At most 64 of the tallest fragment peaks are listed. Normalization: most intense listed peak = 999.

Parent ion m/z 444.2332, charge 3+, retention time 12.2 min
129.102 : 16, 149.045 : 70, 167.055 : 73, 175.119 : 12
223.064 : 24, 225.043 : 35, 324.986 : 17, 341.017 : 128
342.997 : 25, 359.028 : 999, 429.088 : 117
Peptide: TPVLLHDHNER
Confidence in the match: 0.60
Measured neutral mass: 1329.678 Da
Annotated peaks:
129.102 : 16 [unknown], 149.045 : 70 [unknown], 167.055 : 73 [unknown], 175.119 : 12 [y1]
223.064 : 24 [unknown], 225.043 : 35 [unknown], 324.986 : 17 [unknown], 341.017 : 128 [unknown]
342.997 : 25 [unknown], 359.028 : 999 [unknown], 429.088 : 117 [unknown]

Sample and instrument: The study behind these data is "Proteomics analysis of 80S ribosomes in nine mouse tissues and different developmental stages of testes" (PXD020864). The sample derives from Mus musculus. 80S monosomes isolated; proteins extracted in urea buffer, trypsin digested, desalted on tC18 Sep-Pak; nanoLC (Easy-nLC 1200, PepMap C18 trap and 25 cm analytical column) coupled to Orbitrap Fusion Lumos. The sample: material: liver; time: adult; extract: 80S ribosome (monosome) proteins. Cleavage enzyme: trypsin. Setup: Orbitrap Fusion Lumos, HCD.